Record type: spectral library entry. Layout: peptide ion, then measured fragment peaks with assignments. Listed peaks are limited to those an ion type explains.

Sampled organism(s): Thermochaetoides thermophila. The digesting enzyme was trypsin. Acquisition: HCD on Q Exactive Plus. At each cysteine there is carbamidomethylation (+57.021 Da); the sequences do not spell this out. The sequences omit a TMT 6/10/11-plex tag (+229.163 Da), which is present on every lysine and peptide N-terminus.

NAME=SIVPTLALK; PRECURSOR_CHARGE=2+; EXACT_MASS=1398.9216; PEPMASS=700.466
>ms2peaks
m/z 230.169 (I 55) = whole tag
m/z 317.201 (I 23) = b1
m/z 376.274 (I 46) = y1
m/z 402.290 (I 16) = a2
m/z 412.274 (I 4) = b2-H2O
m/z 430.285 (I 55) = b2
m/z 489.359 (I 18) = y2
m/z 501.359 (I 11) = a3
m/z 529.353 (I 70) = b3
m/z 560.396 (I 16) = y3
m/z 673.477 (I 7) = y4
m/z 691.462 (I 6) = parent-H2O++
m/z 727.458 (I 6) = b5
m/z 774.527 (I 6) = y5
m/z 840.537 (I 15) = b6
m/z 871.580 (I 100) = y6
m/z 911.574 (I 11) = b7
m/z 970.647 (I 18) = y7
m/z 1024.663 (I 6) = b8
m/z 1083.735 (I 7) = y8
$$$$
ID confidence: near certain, 99%

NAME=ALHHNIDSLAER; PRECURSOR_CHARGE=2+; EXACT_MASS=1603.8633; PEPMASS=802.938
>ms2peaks
m/z 110.071 (I 7) = Imm-H
m/z 175.119 (I 40) = y1
m/z 230.170 (I 27) = whole tag
m/z 273.212 (I 16) = a1
m/z 275.125 (I 4) = internal HH
m/z 301.207 (I 54) = b1
m/z 358.173 (I 4) = y3-NH3
m/z 386.296 (I 16) = a2
m/z 414.291 (I 62) = b2
m/z 458.271 (I 7) = b6++
m/z 488.283 (I 4) = y4
m/z 515.786 (I 11) = b7++
m/z 523.355 (I 19) = a3
m/z 527.766 (I 6) = y9++
m/z 550.296 (I 13) = b8-H2O++
m/z 551.350 (I 53) = b3
m/z 559.301 (I 10) = b8++
m/z 575.315 (I 100) = y5
m/z 596.297 (I 9) = y10++
m/z 606.838 (I 8) = b9-H2O++
m/z 615.844 (I 7) = b9++
m/z 651.361 (I 7) = b10++
m/z 652.839 (I 4) = y11++
m/z 653.341 (I 4) = y11++ M+1
m/z 660.414 (I 9) = a4
m/z 688.410 (I 20) = b4
m/z 690.341 (I 12) = y6
m/z 715.879 (I 4) = b11++
m/z 716.381 (I 5) = b11++ M+1
m/z 793.933 (I 16) = parent-H2O++
m/z 794.431 (I 34) = parent-NH3++
m/z 900.445 (I 5) = y8-NH3
m/z 915.536 (I 8) = b6
m/z 917.469 (I 38) = y8
m/z 1030.563 (I 53) = b7
m/z 1037.503 (I 4) = y9-NH3
m/z 1054.528 (I 74) = y9
m/z 1191.586 (I 48) = y10
m/z 1230.675 (I 4) = b9
m/z 1301.721 (I 5) = b10
m/z 1304.672 (I 19) = y11
m/z 1430.750 (I 15) = b11
$$$$
ID confidence: near certain, 99%

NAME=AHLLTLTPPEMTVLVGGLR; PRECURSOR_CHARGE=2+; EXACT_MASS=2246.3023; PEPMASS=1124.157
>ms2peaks
m/z 110.071 (I 7) = Imm-H
m/z 175.119 (I 9) = y1
m/z 230.169 (I 27) = whole tag
m/z 251.149 (I 6) = internal HL
m/z 273.212 (I 8) = a1
m/z 301.206 (I 21) = b1
m/z 402.244 (I 5) = y4
m/z 410.270 (I 11) = a2
m/z 438.265 (I 54) = b2
m/z 501.315 (I 3) = y5
m/z 523.354 (I 12) = a3
m/z 551.349 (I 52) = b3
m/z 556.241 (I 3) = internal PPEMT
m/z 636.436 (I 5) = a4
m/z 664.433 (I 34) = b4
m/z 737.485 (I 3) = a5
m/z 747.471 (I 15) = b5-H2O
m/z 765.480 (I 28) = b5
m/z 850.568 (I 6) = a6
m/z 860.552 (I 13) = b6-H2O
m/z 878.563 (I 18) = b6
m/z 945.550 (I 9) = y9
m/z 961.601 (I 22) = b7-H2O
m/z 979.612 (I 26) = b7
m/z 1115.150 (I 8) = parent-H2O++
m/z 1171.647 (I 10) = y11
m/z 1250.688 (I 3) = y12-H2O
m/z 1251.677 (I 8) = y12-NH3
m/z 1268.699 (I 100) = y12
m/z 1369.746 (I 31) = y13
m/z 1482.829 (I 17) = y14
m/z 1583.880 (I 25) = y15
m/z 1696.954 (I 16) = y16
m/z 1810.044 (I 6) = y17
$$$$
ID confidence: near certain, 99%

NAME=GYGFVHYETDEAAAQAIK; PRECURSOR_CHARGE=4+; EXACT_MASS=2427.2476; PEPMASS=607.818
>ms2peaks
m/z 101.071 (I 5) = Imm-Q
m/z 102.055 (I 2) = Imm-E
m/z 110.071 (I 10) = Imm-H
m/z 115.086 (I 2) = internal AA-CO
m/z 136.075 (I 3) = Imm-Y
m/z 143.081 (I 4) = internal AA
m/z 172.108 (I 2) = internal AQ-CO
m/z 200.103 (I 13) = internal AQ
m/z 230.170 (I 9) = whole tag
m/z 245.183 (I 3) = y2++
m/z 271.139 (I 4) = internal AAQ
m/z 293.112 (I 2) = internal YE
m/z 376.275 (I 81) = y1
m/z 445.739 (I 24) = b6++
m/z 489.359 (I 77) = y2
m/z 527.271 (I 13) = b7++
m/z 560.396 (I 68) = y3
m/z 591.792 (I 28) = b8++
m/z 633.311 (I 7) = b9-H2O++
m/z 642.316 (I 13) = b9++
m/z 654.344 (I 9) = b4
m/z 670.443 (I 2) = y4-H2O
m/z 671.428 (I 18) = y4-NH3
m/z 688.455 (I 18) = y4
m/z 690.824 (I 7) = b10-H2O++
m/z 699.829 (I 65) = b10++
m/z 753.413 (I 26) = b5
m/z 755.345 (I 7) = b11-H2O++
m/z 759.492 (I 4) = y5
m/z 764.350 (I 100) = b11++
m/z 790.864 (I 7) = b12-H2O++
m/z 799.869 (I 92) = b12++
m/z 826.381 (I 3) = b13-H2O++
m/z 835.388 (I 37) = b13++
m/z 862.477 (I 3) = a6
m/z 870.906 (I 7) = b14++
m/z 890.472 (I 15) = b6
m/z 1053.535 (I 4) = b7
m/z 1182.578 (I 2) = b8
$$$$
ID confidence: near certain, 99%

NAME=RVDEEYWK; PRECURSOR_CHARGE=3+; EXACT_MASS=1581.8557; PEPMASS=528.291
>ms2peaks
m/z 102.055 (I 10) = Imm-E
m/z 136.075 (I 27) = Imm-Y
m/z 159.091 (I 19) = Imm-W
m/z 230.170 (I 46) = whole tag
m/z 300.686 (I 78) = b3++
m/z 365.207 (I 14) = b4++
m/z 376.275 (I 100) = y1
m/z 429.729 (I 29) = b5++
m/z 511.260 (I 11) = b6++
m/z 522.288 (I 9) = parent-H2O+++
m/z 562.356 (I 50) = y2
m/z 583.338 (I 13) = b3-NH3
m/z 712.382 (I 17) = b4-NH3
m/z 725.416 (I 25) = y3
m/z 841.425 (I 18) = b5-NH3
m/z 854.457 (I 10) = y4
m/z 858.449 (I 15) = b5
m/z 983.502 (I 23) = y5
m/z 1021.513 (I 10) = b6
$$$$
ID confidence: near certain, 99%